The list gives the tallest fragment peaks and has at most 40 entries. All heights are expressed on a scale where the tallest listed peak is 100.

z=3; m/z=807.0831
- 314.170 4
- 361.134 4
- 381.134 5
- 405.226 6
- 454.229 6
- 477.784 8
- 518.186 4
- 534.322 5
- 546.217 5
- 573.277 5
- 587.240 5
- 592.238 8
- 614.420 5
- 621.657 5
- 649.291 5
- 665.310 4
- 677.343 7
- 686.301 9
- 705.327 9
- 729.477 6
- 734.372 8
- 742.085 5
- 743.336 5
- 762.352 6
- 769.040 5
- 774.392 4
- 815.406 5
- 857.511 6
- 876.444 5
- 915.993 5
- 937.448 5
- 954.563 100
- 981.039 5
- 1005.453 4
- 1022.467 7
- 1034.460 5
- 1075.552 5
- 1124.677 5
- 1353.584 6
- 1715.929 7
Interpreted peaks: b4 361.134; internal IPEN 454.229; y9++ 477.784; y10++ 534.322; y6 614.420; b8-H2O 743.336; y8 857.511; y9 954.563; b11 1022.467; y11 1124.677; y17 1715.929
Ranking:
#1 DGSTVMLGGFGLC[+57.0215]GIPENLIGALK [0.90]
Chemical formula: C106H175N27O33S2
Calculated monoisotopic mass: 2418.2287 Da
Error: -0.5 ppm
Intensity explained: 50%
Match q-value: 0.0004
Residues whose order the peaks leave open: D1-T4, V5-L7, G8-G11, L12-C13, E17-N18, L19-K24

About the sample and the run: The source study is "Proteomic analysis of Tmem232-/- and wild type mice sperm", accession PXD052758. Taxonomy: Mus musculus. The sample: material: sperm from caudal epididymis; time: 8 weeks old; multiplexed genotypes: Tmem232 knockout and wild type. Digested with trypsin. Which instrument? timsTOF Pro. Fragment m/z values are singly charged equivalents where a charge could be assigned, and as recorded otherwise.